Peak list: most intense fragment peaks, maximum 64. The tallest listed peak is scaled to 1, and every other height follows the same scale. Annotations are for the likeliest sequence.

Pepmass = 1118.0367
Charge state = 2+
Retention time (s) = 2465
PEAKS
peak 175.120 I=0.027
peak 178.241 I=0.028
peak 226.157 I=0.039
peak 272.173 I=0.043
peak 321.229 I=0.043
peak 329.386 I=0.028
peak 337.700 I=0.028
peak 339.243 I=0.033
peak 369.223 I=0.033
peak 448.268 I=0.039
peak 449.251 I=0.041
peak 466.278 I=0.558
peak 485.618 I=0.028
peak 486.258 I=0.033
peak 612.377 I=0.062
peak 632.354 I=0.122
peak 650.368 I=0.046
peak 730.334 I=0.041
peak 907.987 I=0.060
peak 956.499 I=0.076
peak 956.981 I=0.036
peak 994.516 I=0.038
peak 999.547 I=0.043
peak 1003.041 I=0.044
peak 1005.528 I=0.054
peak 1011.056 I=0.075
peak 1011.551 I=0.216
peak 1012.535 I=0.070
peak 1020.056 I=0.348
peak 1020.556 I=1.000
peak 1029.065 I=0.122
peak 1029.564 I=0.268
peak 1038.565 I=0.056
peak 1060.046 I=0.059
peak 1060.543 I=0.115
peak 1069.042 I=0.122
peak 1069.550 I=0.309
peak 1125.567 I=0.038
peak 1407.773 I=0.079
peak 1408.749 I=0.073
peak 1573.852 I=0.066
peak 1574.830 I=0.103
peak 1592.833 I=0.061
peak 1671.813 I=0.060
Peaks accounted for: y1 at 175.120, b2 at 226.157, y2 at 272.173, b3-H2O at 321.229, b3 at 339.243, y3 at 369.223, y4-H2O at 448.268, y4-NH3 at 449.251, y4 at 466.278, b6 at 612.377, y6-H3PO4 at 632.354, y6 at 730.334, b10-H2O at 994.516, b10 at 1012.535, precursor-H3PO4(2+) at 1069.042, b11 at 1069.550, y10-H3PO4 at 1125.567, b14-H3PO4 at 1407.773, b16-H3PO4 at 1671.813
Sequence: KPLSVSPSTDGLRS(ph)PS(ph)PPPR (good)
Formula: C90H153N27O35P2
Monoisotopic mass: 2234.0498 Da
Precursor error: +4.1 ppm
Explained intensity: 37%
Cleavages seen: 10 of 19
Neutral mass: 2234.059 Da

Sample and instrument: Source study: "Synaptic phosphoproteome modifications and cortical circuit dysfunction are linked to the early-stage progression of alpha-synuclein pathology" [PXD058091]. Source organism: Mus musculus. Experimental condition: strain: C57; material: sensorimotor cortex homogenate; treatment: monomeric alpha-synuclein (control); time: 3 months post-injection; extract: phosphopeptide enrichment (PolyMAC). Digestion enzyme: trypsin. Setup: Orbitrap Fusion Lumos, HCD.